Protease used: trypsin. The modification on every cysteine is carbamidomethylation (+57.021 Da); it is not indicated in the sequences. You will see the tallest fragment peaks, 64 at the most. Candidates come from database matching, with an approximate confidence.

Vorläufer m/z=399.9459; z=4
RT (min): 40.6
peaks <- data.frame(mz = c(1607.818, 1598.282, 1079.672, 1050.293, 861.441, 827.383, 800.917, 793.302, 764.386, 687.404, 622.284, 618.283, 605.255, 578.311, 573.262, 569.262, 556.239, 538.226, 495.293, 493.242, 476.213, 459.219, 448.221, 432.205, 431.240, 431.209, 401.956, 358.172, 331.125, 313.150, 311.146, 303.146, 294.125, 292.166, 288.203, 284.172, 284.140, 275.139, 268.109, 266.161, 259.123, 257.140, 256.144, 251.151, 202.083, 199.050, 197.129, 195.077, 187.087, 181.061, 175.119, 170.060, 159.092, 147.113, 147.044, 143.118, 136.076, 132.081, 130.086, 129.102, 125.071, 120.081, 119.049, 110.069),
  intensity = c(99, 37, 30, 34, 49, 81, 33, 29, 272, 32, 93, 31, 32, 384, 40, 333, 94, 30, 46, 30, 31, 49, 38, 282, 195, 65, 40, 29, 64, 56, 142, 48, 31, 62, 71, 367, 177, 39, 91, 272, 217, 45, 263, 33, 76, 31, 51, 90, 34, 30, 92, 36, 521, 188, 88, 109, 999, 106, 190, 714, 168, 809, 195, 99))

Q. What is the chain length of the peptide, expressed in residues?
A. Residue count: 12.

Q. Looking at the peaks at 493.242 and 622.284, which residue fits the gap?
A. The match is glutamate (E): gap 129.042, residue mass 129.043.

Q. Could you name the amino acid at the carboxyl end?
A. That is lysine (K).

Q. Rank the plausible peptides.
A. YKSNENPWFFHK (prob. 0.99)

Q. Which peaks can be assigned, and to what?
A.
120.081  Imm-F
129.102  y1-H2O
130.086  y1-NH3
136.076  Imm-Y
147.113  y1
159.092  Imm-W
202.083  internal-SN
256.144  internal-PW-CO
266.161  y2-H2O
275.139  b2-NH3
284.140  internal-PW
284.172  y2
292.166  b2
331.125  internal-SNE
431.209  internal-PWF
431.240  y3
432.205  internal-FFH
459.219  internal-KSNE
476.213  b4-NH3
493.242  b4
578.311  y4
605.255  b5-NH3
618.283  internal-WFFH
622.284  b5
764.386  y5
861.441  y6

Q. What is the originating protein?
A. Large ribosomal subunit protein eL27 (G4VF81), residues 129 to 140.

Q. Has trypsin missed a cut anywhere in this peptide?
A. 1, located after K2.

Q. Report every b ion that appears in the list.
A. b2, b4 and b5.

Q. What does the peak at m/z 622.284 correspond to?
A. At m/z 622.284 the ion is b5, which denotes the first 5 residues (YKSNE), charge 1+.